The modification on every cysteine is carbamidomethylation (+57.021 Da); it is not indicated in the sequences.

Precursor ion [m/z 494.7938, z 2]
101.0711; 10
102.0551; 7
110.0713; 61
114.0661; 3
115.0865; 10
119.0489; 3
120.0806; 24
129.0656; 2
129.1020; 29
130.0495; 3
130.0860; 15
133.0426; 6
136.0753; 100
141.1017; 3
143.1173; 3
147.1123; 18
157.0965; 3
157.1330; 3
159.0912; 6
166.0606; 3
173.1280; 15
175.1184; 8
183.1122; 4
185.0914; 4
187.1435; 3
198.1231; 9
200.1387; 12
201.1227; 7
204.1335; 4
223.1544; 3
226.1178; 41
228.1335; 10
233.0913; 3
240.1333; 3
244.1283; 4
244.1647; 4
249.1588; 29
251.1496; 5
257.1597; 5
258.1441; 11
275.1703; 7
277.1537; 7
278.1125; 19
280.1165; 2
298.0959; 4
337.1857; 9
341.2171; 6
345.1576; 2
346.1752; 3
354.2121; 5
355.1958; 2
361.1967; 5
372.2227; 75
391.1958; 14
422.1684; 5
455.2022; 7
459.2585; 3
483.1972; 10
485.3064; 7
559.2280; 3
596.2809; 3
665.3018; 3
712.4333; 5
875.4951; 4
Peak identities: {"immonium Q": 101.0711, "y1-H2O": 129.1020, "y1-NH3": 130.0860, "immonium Y": 136.0753, "y1": 147.1123, "internal PQ-CO": 198.1231, "internal NL-CO": 200.1387, "internal PQ": 226.1178, "internal NL": 228.1335, "a2": 249.1588, "y2-H2O": 257.1597, "y2-NH3": 258.1441, "y2": 275.1703, "b2": 277.1537, "internal YN": 278.1125, "internal NLL": 341.2171, "y3-H2O": 354.2121, "y3-NH3": 355.1958, "y3": 372.2227, "b3": 391.1958, "y4": 485.3064, "y6": 712.4333, "y7": 875.4951}
Plausible peptides:
  IYNLLPQK, probability 0.99
Modifications: none; Monoisotopic mass: 987.5753 Da; Explained intensity: 62%; Backbone bonds with an ion: 7 of 7

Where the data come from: Species sampled: Rattus norvegicus. Recorded for this sample: method: nanoLC-MS/MS, data-dependent acquisition, label-free. The peptides come from proteins digested with trypsin.